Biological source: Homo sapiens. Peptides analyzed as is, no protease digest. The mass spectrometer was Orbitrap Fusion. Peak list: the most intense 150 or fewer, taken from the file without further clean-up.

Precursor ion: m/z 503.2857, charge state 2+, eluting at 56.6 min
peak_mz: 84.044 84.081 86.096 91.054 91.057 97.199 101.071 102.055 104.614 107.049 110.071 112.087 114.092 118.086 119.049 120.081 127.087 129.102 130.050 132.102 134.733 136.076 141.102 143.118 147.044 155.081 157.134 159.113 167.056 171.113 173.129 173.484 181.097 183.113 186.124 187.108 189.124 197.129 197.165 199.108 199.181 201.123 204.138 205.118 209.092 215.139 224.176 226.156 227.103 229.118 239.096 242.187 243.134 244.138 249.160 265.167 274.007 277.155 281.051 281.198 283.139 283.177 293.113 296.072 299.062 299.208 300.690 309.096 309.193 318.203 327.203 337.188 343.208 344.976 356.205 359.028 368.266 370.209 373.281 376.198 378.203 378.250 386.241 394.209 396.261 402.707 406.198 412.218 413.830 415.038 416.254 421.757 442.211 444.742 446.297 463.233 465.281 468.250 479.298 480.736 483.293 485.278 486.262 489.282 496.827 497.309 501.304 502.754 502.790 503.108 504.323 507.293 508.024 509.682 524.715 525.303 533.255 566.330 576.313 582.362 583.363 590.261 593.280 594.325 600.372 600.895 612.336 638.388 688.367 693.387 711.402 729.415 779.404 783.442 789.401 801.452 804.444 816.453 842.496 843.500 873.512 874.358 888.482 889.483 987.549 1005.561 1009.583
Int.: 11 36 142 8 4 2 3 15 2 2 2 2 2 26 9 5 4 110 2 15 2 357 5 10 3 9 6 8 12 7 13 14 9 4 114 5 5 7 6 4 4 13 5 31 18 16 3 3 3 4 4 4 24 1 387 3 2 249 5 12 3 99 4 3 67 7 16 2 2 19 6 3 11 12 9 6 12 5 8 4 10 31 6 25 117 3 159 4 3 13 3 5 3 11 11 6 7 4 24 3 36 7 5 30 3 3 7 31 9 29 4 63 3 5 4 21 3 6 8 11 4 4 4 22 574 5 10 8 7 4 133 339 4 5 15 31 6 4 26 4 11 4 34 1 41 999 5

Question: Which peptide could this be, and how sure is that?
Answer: YLEPGKISV (0.99)

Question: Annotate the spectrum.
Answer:
m/z 84.044: imm. E-H2O
m/z 84.081: imm. K-NH3
m/z 86.096: imm. L/I
m/z 102.055: imm. E
m/z 118.086: y(1)+
m/z 127.087: int(PG-CO)
m/z 136.076: imm. Y
m/z 155.081: int(PG)
m/z 173.129: int(IS-CO)
m/z 183.113: int(IS-H2O)
m/z 186.124: int(GK)
m/z 187.108: y(2)-H2O+
m/z 199.108: int(EP-CO)
m/z 201.123: int(IS)
m/z 205.118: y(2)+
m/z 209.092: int(EP-H2O)
m/z 215.139: y(4)-NH3++
m/z 227.103: int(EP)
m/z 242.187: int(KI)
m/z 243.134: int(LE)
m/z 244.138: int(LE) isotope
m/z 249.160: a(2)+
m/z 277.155: b(2)+
m/z 283.177: int(PGK)
m/z 299.208: int(GKI)
m/z 300.690: y(6)++
m/z 318.203: y(3)+
m/z 356.205: y(7)-H2O++
m/z 378.203: a(3)+
m/z 386.241: int(GKIS)
m/z 396.261: int(PGKI)
m/z 406.198: b(3)+
m/z 412.218: int(EPGK)
m/z 421.757: y(8)++
m/z 444.742: b(8)++
m/z 446.297: y(4)+
m/z 483.293: int(PGKIS)
m/z 582.362: y(6)-H2O+
m/z 583.363: y(6)-H2O+ isotope
m/z 600.372: y(6)+
m/z 688.367: b(6)+
m/z 711.402: y(7)-H2O+
m/z 729.415: y(7)+
m/z 783.442: b(7)-H2O+
m/z 801.452: b(7)+
m/z 842.496: y(8)+
m/z 843.500: y(8)+ isotope
m/z 888.482: b(8)+
m/z 889.483: b(8)+ isotope
m/z 1005.561: precursor+

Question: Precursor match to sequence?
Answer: Computed m/z 503.2844, giving +2.6 ppm error.

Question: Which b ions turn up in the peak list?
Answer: b2, b3, b6, b7 and b8.